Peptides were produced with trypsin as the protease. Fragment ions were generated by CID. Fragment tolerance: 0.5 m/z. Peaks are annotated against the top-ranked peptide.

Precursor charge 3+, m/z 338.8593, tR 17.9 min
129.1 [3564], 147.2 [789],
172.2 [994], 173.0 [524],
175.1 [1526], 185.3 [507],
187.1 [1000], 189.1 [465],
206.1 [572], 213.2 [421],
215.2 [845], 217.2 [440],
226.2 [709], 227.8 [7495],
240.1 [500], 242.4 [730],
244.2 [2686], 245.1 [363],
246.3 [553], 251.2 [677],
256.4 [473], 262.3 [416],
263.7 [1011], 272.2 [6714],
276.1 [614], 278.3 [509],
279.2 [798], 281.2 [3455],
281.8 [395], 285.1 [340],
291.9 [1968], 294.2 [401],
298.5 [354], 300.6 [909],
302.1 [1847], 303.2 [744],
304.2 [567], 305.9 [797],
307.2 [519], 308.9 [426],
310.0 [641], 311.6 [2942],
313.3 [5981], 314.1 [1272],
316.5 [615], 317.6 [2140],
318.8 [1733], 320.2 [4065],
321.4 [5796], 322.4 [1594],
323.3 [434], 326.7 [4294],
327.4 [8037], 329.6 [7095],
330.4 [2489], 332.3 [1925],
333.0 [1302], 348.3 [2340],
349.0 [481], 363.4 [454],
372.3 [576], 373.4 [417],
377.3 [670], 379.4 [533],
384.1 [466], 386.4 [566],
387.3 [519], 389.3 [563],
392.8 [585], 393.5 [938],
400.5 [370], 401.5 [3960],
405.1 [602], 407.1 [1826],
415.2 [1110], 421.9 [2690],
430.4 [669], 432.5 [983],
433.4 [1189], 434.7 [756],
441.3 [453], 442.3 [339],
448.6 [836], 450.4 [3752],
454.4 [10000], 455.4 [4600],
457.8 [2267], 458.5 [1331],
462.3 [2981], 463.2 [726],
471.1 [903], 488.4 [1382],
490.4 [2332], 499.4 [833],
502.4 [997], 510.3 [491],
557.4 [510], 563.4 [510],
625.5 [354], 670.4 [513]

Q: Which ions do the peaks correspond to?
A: 147.2 = y_1, 244.2 = y_2, 454.4 = y_4, 227.8 = y_4^2, 291.9 = y_5^2, 348.3 = y_6^2, 421.9 = y_7^2, 450.4 = y_8^2, 320.2 = b_3, 433.4 = b_4, 281.2 = b_5^2, 329.6 = b_6^2, 129.1 = y_1-18, 302.1 = b_3-18, 333.0 = precursor-18^3

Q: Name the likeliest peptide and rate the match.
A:
1. DGM[Oxidation]IKPLPK (prob. 0.99)

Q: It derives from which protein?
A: phosphoenolpyruvate carboxykinase (GTP) (A0A8W8KGD5), residues 98 to 106 (not unique: other genes encoding it, 2).

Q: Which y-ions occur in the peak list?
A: y1, y2, y4, y5, y6, y7 and y8.

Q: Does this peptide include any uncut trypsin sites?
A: The peptide contains none.

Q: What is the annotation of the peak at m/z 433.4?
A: The ion b_4 accounts for m/z 433.4: the first 4 residues (DGMI), charge 1+.